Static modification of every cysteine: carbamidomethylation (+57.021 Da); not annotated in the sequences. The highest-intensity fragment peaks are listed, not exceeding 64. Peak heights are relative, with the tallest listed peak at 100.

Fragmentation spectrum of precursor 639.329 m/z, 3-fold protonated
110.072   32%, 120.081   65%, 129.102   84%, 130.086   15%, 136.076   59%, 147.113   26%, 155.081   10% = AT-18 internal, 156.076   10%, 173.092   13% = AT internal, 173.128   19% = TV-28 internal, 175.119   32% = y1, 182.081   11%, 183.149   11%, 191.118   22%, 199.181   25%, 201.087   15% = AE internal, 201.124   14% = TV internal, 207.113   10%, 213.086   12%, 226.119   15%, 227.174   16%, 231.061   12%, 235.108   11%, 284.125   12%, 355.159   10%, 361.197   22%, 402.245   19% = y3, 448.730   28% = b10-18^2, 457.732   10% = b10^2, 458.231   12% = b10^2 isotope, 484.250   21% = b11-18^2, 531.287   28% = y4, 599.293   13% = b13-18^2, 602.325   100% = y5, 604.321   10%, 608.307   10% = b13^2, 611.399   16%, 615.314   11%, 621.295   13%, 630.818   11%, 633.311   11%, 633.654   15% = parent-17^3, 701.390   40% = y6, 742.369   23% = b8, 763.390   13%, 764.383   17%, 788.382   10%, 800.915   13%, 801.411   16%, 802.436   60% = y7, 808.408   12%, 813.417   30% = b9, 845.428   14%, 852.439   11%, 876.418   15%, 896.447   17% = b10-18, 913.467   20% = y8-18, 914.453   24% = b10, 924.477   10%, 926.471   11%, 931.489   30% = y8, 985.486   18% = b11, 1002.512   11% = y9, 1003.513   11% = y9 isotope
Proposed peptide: AAAKAEAEATAETVAEQVR
Certainty: 0.99
Other candidates: none
Mods: none
Matched intensity: 48%
Observed mass: 1914.965 Da
Order taken from the database: A1-E8, Q17-V18

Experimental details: Experimental condition: run type: standard. Fragmentation mode: HCD. Sample: chemically synthesised peptides.